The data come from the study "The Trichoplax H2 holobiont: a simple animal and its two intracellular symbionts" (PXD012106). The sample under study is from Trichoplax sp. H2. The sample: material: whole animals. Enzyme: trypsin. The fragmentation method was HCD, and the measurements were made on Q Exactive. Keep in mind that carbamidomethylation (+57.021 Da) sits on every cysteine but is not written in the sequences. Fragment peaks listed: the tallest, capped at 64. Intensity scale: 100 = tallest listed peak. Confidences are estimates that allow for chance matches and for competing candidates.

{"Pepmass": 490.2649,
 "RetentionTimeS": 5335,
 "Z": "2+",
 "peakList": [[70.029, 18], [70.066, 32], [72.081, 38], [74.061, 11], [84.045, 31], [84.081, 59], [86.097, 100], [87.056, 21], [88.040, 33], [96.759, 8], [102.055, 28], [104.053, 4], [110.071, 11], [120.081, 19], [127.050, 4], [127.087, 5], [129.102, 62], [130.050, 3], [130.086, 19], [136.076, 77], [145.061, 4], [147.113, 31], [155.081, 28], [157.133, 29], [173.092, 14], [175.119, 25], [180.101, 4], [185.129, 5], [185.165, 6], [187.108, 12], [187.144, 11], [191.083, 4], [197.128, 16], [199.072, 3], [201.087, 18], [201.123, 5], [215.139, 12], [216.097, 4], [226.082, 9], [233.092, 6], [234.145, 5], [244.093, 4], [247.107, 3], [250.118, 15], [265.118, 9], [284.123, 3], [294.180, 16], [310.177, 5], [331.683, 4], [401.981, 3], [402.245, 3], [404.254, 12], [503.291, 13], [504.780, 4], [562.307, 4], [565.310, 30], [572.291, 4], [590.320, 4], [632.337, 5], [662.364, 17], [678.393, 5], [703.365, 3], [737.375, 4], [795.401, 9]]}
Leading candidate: AETIYLNR
Probability correct: 0.85
Alternatives: something else (prob. 0.15)
PTMs: none
Elemental formula: C43H70N12O14
Theoretical neutral mass: 978.5134 Da
Error: +1.8 ppm
Explained intensity: 36%
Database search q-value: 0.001
Source protein: Carboxypeptidase (TRIADDRAFT_61540, B3SB99)
Residues: 303-310
Neutral mass: 978.515 Da
Order taken from the database: A1-E2, L6-N7
Ion assignments:
74.061	immonium T
84.045	immonium E-H2O
86.097	immonium L/I
87.056	immonium N
102.055	immonium E
136.076	immonium Y
173.092	a2
175.119	y1
201.087	b2
284.123	b3-H2O
402.245	y3
565.310	y4
678.393	y5